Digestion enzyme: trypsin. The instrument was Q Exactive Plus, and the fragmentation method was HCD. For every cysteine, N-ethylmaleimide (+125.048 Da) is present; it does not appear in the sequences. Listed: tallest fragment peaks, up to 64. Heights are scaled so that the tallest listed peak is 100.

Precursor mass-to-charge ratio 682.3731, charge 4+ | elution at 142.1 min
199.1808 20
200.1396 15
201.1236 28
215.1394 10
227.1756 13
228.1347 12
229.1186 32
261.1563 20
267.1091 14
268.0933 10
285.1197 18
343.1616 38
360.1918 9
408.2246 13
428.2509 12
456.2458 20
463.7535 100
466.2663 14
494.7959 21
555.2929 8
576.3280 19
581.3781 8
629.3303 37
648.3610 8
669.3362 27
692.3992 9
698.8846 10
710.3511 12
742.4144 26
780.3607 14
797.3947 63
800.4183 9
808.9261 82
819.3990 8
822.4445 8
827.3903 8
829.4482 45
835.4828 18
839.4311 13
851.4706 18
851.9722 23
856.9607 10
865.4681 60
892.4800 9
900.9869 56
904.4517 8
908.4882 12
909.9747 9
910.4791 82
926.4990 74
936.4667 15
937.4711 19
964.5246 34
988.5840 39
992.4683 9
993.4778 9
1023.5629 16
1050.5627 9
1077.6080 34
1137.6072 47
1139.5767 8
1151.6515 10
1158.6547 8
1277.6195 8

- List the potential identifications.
  KAETQNFLLLHTYGLAPSLYATFK
Estimated probability: 0.99
Other candidates: none

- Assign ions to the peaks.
  b2 = 200.1396 | y8++ = 463.7535 | y4 = 466.2663 | y5 = 629.3303 | b11++ = 648.3610 | b12++ = 698.8846 | y6 = 742.4144 | b14-NH3++ = 800.4183 | b14++ = 808.9261 | b7 = 819.3990 | y7 = 829.4482 | b15-NH3++ = 856.9607 | b15++ = 865.4681 | b16-NH3++ = 892.4800 | b16++ = 900.9869 | y8-H2O = 908.4882 | y8 = 926.4990 | b10 = 1158.6547

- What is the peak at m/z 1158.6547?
  m/z 1158.6547 corresponds to b10, i.e. the first 10 residues (KAETQNFLLL), charge 1+.